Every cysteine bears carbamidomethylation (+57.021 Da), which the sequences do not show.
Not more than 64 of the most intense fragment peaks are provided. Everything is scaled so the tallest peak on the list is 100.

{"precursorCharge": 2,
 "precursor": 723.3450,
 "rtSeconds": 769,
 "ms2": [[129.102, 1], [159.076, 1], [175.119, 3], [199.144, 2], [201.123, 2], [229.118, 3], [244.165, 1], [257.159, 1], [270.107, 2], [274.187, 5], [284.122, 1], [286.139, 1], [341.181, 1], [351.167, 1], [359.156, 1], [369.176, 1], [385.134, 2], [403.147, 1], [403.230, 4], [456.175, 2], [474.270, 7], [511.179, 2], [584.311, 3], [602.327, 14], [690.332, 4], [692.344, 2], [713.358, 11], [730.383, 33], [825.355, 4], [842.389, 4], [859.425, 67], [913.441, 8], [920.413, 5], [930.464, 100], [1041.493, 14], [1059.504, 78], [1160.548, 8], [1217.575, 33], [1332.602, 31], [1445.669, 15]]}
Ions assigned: 159.076 (int GT) | 175.119 (y1+) | 201.123 (a2+) | 229.118 (b2+) | 257.159 (y2-NH3+) | 274.187 (y2+) | 286.139 (b3+) | 359.156 (int GTEA) | 369.176 (b4-H2O+) | 403.147 (int DGTE) | 403.230 (y3+) | 474.270 (y4+) | 584.311 (y5-H2O+) | 602.327 (y5+) | 713.358 (y6-NH3+) | 730.383 (y6+) | 859.425 (y7+) | 913.441 (y8-NH3+) | 930.464 (y8+) | 1041.493 (y9-H2O+) | 1059.504 (y9+) | 1160.548 (y10+) | 1217.575 (y11+) | 1332.602 (y12+)
Suggested sequence: LDGTEAEQQAEVR
Certainty: near certain, 99%
PTMs: none
Theoretical neutral mass: 1444.6794 Da
Mass error: -2.7 ppm
Bonds covered: 12 of 12
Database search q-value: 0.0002
Residues the ladder does not order: none

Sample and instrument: Organism: Chlamydomonas reinhardtii. Recorded for this sample: material: cells, membrane-enriched pellet; treatment: UV-B; time: 16 h; medium: High Salt Medium. Digested with trypsin. The mass spectrometer was Q Exactive HF.